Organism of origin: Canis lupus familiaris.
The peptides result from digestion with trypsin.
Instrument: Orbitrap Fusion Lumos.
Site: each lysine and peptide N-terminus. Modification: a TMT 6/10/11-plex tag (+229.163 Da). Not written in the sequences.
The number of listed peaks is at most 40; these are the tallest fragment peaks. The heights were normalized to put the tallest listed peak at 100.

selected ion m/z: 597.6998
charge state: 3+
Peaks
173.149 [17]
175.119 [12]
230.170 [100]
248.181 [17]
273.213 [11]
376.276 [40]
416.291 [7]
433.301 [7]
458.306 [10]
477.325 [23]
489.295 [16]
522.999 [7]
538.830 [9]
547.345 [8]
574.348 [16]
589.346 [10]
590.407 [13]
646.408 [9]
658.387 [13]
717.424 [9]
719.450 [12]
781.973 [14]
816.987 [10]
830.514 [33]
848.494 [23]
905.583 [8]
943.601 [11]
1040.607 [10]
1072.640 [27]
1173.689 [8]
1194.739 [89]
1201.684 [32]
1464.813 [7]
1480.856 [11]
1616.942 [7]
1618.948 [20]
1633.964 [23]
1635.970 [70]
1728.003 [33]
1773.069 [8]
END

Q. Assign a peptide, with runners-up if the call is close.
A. NKEIEELTK
P(correct): 99%

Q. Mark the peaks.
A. 230.17 intact tag, 376.28 y1, 477.33 y2, 590.41 y3, 719.45 y4, 830.51 b3, 848.49 y5, 943.60 b4, 1072.64 b5, 1173.69 a6, 1201.68 b6